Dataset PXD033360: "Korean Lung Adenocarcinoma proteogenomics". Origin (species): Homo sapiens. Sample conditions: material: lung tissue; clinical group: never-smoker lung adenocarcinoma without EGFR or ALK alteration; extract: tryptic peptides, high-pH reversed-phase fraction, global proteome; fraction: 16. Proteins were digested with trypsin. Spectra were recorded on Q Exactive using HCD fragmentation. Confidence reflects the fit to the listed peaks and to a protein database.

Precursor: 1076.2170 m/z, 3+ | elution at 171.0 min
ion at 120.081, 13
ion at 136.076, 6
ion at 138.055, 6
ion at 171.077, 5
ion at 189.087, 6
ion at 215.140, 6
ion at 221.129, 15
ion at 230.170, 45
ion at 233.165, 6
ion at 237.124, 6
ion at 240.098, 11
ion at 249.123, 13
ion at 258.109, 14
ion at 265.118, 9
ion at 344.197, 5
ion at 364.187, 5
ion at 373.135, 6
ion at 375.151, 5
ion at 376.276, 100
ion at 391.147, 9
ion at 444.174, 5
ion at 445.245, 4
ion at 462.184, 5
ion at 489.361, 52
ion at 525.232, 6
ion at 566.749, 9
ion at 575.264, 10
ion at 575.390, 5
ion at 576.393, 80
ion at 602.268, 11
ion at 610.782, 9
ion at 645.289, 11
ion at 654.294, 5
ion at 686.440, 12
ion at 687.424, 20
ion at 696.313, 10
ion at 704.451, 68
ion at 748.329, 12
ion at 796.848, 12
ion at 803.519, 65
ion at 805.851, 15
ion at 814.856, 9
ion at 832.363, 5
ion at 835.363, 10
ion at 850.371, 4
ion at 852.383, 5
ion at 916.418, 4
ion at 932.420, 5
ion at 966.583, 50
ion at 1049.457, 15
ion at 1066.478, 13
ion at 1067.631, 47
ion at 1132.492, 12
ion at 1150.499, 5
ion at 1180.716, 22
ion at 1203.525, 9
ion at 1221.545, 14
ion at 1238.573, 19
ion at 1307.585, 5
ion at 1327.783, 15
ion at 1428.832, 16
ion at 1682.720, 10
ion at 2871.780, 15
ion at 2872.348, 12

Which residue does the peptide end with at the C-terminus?
It is lysine (K).

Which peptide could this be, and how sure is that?
QELEQHSVDTASTSDAVTFITYVQSLK(+229.16), probability 99%

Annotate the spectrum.
y1 (376.276) | y2 (489.361) | y3 (576.393) | y4 (704.451) | y5 (803.519) | y6 (966.583) | y7 (1067.631) | y8 (1180.716) | y9 (1327.783) | y10 (1428.832) | b2 (258.109) | b7 (852.383) | b9 (1066.478) | b11 (1238.573) | b15^2 (814.856) | b16^2 (850.371) | y4-H2O (686.440) | y4-NH3 (687.424) | b2-H2O (240.098) | b6-NH3 (748.329) | b7-NH3 (835.363) | b9-NH3 (1049.457) | b9-NH3^2 (525.232) | b10-NH3 (1150.499) | b10-H2O^2 (575.264) | b11-NH3 (1221.545) | b11-H2O^2 (610.782) | b12-H2O (1307.585) | b12-H2O^2 (654.294) | b15-H2O^2 (805.851) | b16-NH3 (1682.720) | internal-ST-H2O (171.077) | internal-ST (189.087) | internal-IT (215.140) | internal-TF-CO (221.129) | internal-TY-CO (237.124) | internal-TF (249.123) | internal-TY (265.118) | internal-TYV (364.187) | internal-DTAS (375.151) | internal-STSD (391.147) | immonium F (120.081) | immonium Y (136.076) | tag ion (230.170)

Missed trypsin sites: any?
None present.